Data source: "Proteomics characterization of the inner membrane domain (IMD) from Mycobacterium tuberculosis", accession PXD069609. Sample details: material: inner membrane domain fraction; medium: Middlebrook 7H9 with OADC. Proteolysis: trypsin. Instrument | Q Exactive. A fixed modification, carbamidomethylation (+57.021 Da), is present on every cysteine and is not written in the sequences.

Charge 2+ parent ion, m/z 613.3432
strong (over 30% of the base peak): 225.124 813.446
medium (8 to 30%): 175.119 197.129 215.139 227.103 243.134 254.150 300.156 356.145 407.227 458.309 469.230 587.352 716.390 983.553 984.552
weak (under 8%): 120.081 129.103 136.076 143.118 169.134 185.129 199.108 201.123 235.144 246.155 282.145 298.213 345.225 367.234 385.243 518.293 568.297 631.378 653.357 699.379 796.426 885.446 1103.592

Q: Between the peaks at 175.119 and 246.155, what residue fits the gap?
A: The gap is 71.036, which matches alanine (A), residue mass 71.037.

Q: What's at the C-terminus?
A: R, that is, arginine.

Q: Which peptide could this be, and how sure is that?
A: ELGLPEEIVAR
Chance of being right: 99%

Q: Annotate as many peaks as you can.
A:
y(1)+ 175.119
internal-PE-CO 199.108
a(2)+ 215.139
b(2)-H2O+ 225.124
internal-PE 227.103
b(2)+ 243.134
y(2)+ 246.155
b(3)-H2O+ 282.145
b(3)+ 300.156
y(3)+ 345.225
internal-PEE 356.145
y(7)++ 407.227
y(4)+ 458.309
internal-LPEE 469.230
internal-PEEIV 568.297
y(5)+ 587.352
y(6)+ 716.390
y(7)-NH3+ 796.426
y(7)+ 813.446
y(9)+ 983.553
y(9)+ 13C 984.552

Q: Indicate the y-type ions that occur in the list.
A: y1, y2, y3, y4, y5, y6, y7 and y9.

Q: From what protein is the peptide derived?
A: GMP synthase [glutamine-hydrolyzing] (guaA, P9WMS7), residues 389 to 399.

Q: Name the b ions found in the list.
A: b2 and b3.